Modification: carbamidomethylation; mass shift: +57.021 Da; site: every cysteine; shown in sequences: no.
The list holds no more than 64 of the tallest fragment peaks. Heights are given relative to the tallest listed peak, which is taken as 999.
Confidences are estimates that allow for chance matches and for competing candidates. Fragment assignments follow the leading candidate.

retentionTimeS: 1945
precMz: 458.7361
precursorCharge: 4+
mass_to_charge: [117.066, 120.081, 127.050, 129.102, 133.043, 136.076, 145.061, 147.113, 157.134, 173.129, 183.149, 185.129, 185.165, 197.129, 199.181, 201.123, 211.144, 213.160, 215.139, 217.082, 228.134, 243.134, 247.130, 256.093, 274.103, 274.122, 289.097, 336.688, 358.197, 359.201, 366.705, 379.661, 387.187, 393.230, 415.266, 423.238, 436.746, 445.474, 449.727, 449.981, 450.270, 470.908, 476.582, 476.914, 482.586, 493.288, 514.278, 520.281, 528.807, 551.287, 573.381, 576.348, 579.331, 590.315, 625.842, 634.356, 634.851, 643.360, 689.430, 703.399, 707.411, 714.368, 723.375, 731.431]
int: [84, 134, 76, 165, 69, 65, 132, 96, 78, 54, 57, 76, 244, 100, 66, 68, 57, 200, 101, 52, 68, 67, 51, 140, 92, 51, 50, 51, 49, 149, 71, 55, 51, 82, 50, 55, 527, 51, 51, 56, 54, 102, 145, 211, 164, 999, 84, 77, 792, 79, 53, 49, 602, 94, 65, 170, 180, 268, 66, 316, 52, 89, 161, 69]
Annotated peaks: 336.688 = y5^2 | 393.230 = y6^2 | 436.746 = y7^2 | 493.288 = y8^2 | 528.807 = y9^2 | 579.331 = y10^2 | 643.360 = y11^2 | 723.375 = y12^2 | 482.586 = y12^3 | 520.281 = y13^3 | 145.061 = b2 | 274.103 = b3 | 387.187 = b4 | 634.356 = y11-H2O^2 | 634.851 = y11-NH3^2 | 714.368 = y12-H2O^2 | 127.050 = b2-H2O | 256.093 = b3-H2O | 117.066 = a2 | 157.134 = int AL-CO | 173.129 = int LS-CO | 185.129 = int AL | 201.123 = int LS | 215.139 = int EL-CO | 217.082 = int SE | 243.134 = int EL | 274.122 = int LC | 289.097 = int CQ | 120.081 = immonium F | 133.043 = immonium C(cam)
Top candidate: GSELCQTALSLHGRFR (0.99)
PTMs: only the fixed ones; Bond coverage: 10 of 15; Measured neutral mass: 1830.915 Da

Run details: Sample conditions: run type: standard. Fragmentation technique: HCD. The peptides are synthetic standards.